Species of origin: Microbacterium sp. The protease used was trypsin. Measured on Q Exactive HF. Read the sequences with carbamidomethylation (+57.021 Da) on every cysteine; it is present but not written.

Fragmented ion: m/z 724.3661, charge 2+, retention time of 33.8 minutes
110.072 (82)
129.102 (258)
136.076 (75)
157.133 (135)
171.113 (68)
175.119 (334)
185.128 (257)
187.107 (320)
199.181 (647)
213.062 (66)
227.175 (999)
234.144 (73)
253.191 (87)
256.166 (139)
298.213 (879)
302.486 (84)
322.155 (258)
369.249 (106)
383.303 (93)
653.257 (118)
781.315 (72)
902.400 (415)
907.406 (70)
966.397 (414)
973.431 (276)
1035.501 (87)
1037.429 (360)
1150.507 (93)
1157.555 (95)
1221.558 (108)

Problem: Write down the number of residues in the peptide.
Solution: The peptide has 13 residues.

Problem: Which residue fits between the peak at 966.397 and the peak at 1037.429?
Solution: gap=71.032; residue=alanine (A); residue mass=71.037

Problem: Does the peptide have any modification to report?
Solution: Yes. Modification list: oxidation on M12.

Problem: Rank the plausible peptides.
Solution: LLALAGQQSEDM[+15.9949]R, 99%

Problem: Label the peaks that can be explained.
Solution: 175.119 (y1+); 322.155 (y2+); 653.257 (y5+); 781.315 (y6+); 966.397 (y8+); 1037.429 (y9+); 1150.507 (y10+); 1221.558 (y11+); 227.175 (b2+); 298.213 (b3+); 902.400 (y8-CH4SO+); 973.431 (y9-CH4SO+); 1157.555 (y11-CH4SO+); 199.181 (a2+); 157.133 (LA-CO internal); 185.128 (LA internal); 256.166 (ALA internal); 369.249 (LALA internal)